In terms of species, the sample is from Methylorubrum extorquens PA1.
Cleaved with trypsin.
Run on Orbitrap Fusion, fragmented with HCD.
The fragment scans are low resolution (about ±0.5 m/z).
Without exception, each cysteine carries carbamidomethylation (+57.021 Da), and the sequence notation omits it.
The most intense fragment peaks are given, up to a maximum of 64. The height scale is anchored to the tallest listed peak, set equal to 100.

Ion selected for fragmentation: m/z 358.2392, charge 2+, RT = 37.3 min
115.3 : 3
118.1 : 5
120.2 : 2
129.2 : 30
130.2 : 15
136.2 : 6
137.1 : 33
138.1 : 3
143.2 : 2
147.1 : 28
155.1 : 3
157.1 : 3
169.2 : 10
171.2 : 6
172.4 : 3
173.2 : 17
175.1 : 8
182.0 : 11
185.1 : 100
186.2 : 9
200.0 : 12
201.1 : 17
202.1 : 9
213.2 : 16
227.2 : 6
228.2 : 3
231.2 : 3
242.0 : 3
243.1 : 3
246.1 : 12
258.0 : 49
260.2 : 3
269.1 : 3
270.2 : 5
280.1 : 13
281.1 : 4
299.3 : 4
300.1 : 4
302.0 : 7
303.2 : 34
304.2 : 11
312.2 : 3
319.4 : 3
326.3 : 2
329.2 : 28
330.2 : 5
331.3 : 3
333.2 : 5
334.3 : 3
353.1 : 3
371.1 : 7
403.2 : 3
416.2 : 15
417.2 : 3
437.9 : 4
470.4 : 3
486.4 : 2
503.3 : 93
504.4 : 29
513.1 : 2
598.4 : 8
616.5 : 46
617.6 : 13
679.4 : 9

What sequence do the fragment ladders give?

The precursor m/z of 358.2392 at charge 2+ translates to a neutral mass of 714.464 Da.

y-ion series, C-terminus onward, starting at 19.018 (water plus a proton):
y1 147.1: +128.1 = K/Q
y2 246.1: +99.0 = V
y3 303.2: +57.1 = G
y4 416.2: +113.0 = L/I
y5 503.3: +87.1 = S
y6 616.5: +113.2 = L/I
Subtract the last y ion from the whole peptide (MH+): 99.0 = V

b ions in order from the N-terminus, measured from a proton (1.007):
b2 213.2: +212.2 = perhaps D + P, or L/I + V (order unknown)
b(n) 470.4: +257.2 = perhaps A + W, or C(+57.02) + P, or E + K/Q, or R + T (order unknown)
The last b ion falls 227.1 short of MH+ minus water, which corresponds to perhaps A + R, or K/Q + V, or L/I + N (order unknown)

The spectrum is assigned to VLSLGVK, calculated mass 714.464 Da. The masses do not tell L from I or K from Q, so that choice is not read from the ladders.

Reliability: 0.99
Explained peaks: 129.2 y1-H2O; 147.1 y1; 185.1 a2; 213.2 b2; 246.1 y2; 303.2 y3; 416.2 y4; 417.2 y4 M+1; 470.4 b5; 503.3 y5; 504.4 y5 M+1; 598.4 y6-H2O; 616.5 y6; 617.6 y6 M+1